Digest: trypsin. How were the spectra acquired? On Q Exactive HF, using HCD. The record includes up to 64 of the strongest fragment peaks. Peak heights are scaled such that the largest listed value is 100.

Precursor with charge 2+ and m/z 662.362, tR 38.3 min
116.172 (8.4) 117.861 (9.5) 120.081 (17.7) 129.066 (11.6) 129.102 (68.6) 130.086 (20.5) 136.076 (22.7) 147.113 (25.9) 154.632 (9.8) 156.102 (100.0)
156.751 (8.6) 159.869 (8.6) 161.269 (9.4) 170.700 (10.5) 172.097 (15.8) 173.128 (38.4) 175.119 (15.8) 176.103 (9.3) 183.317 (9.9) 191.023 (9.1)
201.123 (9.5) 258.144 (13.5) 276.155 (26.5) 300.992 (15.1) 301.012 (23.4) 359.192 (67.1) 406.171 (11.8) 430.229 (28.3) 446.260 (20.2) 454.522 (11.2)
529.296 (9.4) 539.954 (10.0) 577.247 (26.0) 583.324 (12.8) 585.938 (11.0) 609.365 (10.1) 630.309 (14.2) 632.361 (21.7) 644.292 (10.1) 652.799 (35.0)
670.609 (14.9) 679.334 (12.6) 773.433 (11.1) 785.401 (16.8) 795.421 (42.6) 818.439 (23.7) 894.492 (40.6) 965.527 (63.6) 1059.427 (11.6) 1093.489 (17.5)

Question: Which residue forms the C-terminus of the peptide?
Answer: E, that is, glutamate.

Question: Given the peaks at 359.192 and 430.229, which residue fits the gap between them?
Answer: A residue mass of 71.037, that of alanine (A), matches the observed gap of 71.037.

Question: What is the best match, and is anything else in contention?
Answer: TGK[Lactyl]AVSYVGLKE
Estimated probability: 90%

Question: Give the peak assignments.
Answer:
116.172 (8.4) [?] 117.861 (9.5) [?] 120.081 (17.7) [?] 129.066 (11.6) [?] 129.102 (68.6) [?] 130.086 (20.5) [?] 136.076 (22.7) [Imm-Y] 147.113 (25.9) [?] 154.632 (9.8) [?] 156.102 (100.0) [?]
156.751 (8.6) [?] 159.869 (8.6) [?] 161.269 (9.4) [?] 170.700 (10.5) [?] 172.097 (15.8) [?] 173.128 (38.4) [?] 175.119 (15.8) [?] 176.103 (9.3) [?] 183.317 (9.9) [?] 191.023 (9.1) [?]
201.123 (9.5) [?] 258.144 (13.5) [y2-H2O] 276.155 (26.5) [y2] 300.992 (15.1) [?] 301.012 (23.4) [?] 359.192 (67.1) [b3] 406.171 (11.8) [?] 430.229 (28.3) [b4] 446.260 (20.2) [y4] 454.522 (11.2) [?]
529.296 (9.4) [b5] 539.954 (10.0) [?] 577.247 (26.0) [?] 583.324 (12.8) [y10++] 585.938 (11.0) [?] 609.365 (10.1) [?] 630.309 (14.2) [?] 632.361 (21.7) [?] 644.292 (10.1) [?] 652.799 (35.0) [?]
670.609 (14.9) [?] 679.334 (12.6) [?] 773.433 (11.1) [?] 785.401 (16.8) [?] 795.421 (42.6) [y7] 818.439 (23.7) [?] 894.492 (40.6) [y8] 965.527 (63.6) [y9] 1059.427 (11.6) [?] 1093.489 (17.5) [?]

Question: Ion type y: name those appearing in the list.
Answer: y2, y4, y7, y8, y9 and y10.

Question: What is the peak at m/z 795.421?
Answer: That's y7 at m/z 795.421, in other words the last 7 residues (SYVGLKE), charge 1+.

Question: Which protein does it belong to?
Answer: Copper transport protein ATOX1 (LOC113206807, A0A6J1SJX9, Frankliniella occidentalis), residues 63 to 74.